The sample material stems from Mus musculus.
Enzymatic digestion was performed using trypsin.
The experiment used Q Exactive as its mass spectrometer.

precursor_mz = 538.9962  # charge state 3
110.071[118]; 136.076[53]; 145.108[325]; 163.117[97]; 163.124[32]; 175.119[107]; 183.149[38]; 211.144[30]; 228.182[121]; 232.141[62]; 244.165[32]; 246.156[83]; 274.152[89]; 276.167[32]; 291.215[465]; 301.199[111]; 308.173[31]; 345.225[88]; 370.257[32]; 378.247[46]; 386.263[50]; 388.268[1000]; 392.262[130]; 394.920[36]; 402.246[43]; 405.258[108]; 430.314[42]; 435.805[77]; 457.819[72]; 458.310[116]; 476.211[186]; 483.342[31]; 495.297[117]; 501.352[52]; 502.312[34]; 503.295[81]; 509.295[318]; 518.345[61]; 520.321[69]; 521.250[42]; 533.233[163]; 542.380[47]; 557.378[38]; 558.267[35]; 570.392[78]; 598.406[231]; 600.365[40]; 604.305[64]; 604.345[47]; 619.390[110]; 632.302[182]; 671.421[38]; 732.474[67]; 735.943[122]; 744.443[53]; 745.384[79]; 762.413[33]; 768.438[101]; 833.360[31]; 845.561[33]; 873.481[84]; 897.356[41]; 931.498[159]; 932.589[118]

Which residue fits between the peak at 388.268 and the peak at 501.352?
The gap amounts to 113.084; the matching residue is leucine or isoleucine (L/I) at residue mass 113.084.

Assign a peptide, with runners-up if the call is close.
(+144.10)-ESDGVLK(+144.10)PLPK(+144.10), 0.99

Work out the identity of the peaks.
145.108 is whole tag, 183.149 is int PL-CO, 211.144 is int PL, 246.156 is a1+, 274.152 is b1+, 291.215 is y1+, 370.257 is y2-H2O+, 388.268 is y2+, 435.805 is y5++, 476.211 is b3+, 483.342 is y3-H2O+, 501.352 is y3+, 509.295 is b7++, 533.233 is b4+, 542.380 is int GVLK(+144.10), 570.392 is y8++, 598.406 is y4+, 604.305 is a5+, 619.390 is y9-NH3++, 632.302 is b5+, 671.421 is y10++, 745.384 is b6+

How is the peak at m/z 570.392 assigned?
Identity of m/z 570.392: y8++ - the last 8 residues (GVLKPLPK), charge 2+.

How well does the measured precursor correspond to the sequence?
We calculate m/z 538.9979, so the error is -3.1 ppm.

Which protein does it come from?
Alanine--tRNA ligase, cytoplasmic (Aars1, Q8BGQ7), residues 225 to 235.

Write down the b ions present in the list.
b1, b3, b4, b5, b6 and b7.